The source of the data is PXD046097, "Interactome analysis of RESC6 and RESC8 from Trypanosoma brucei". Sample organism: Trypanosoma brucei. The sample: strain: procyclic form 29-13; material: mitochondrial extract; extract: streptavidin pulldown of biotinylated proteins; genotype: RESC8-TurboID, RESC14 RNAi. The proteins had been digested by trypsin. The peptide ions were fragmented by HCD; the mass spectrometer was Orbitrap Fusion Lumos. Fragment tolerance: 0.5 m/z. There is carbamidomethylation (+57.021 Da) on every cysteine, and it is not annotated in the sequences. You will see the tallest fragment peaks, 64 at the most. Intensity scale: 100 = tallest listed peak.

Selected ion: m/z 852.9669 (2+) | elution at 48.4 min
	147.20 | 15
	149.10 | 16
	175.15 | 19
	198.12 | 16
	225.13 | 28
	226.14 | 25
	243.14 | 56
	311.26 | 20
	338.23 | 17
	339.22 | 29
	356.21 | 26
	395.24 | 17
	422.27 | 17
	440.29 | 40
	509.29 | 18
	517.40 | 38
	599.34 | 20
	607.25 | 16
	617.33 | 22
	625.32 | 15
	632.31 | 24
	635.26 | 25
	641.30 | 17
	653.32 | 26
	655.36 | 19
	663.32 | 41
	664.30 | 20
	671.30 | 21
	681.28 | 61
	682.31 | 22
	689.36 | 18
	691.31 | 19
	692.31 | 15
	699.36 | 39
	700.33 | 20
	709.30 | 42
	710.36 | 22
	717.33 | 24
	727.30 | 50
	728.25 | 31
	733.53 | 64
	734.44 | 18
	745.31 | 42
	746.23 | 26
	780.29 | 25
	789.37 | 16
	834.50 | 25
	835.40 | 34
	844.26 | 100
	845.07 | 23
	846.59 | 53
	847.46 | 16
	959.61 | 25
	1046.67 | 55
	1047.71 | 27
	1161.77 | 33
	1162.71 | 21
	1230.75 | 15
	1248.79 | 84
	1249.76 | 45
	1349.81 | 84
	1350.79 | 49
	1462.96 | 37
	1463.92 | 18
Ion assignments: 147.20 is y1 +K, 517.40 is y4 +TLR, 632.31 is y5 +D, 733.53 is y6 +T, 846.59 is y7 +I, 959.61 is y8 +L, 1046.67 is y9 +S, 1161.77 is y10 +D, 1248.79 is y11 +S, 1349.81 is y12 +T, 1462.96 is y13 +L, 243.14 is b2 +QN, 356.21 is b3 +L, 1230.75 is y11-H2O, 225.13 is b2-H2O, 338.23 is b3-H2O, 339.22 is b3-NH3, 440.29 is b4-NH3, 641.30 is b6-H2O, 844.26 is precursor-H2O++, 734.44 is y6 iso1, 847.46 is y7 iso1, 1047.71 is y9 iso1, 1162.71 is y10 iso1, 1249.76 is y11 iso1, 1350.79 is y12 iso1, 1463.92 is y13 iso1
Call: QNLTSDSLITDTLRK
Match probability: 99%
PTMs: none
Error: +8.1 ppm
Intensity explained: 53%
From protein: fructose-bisphosphatase (1F7.270, Q586C9)
Stretches of unproven order: Q1-N2, T12-R14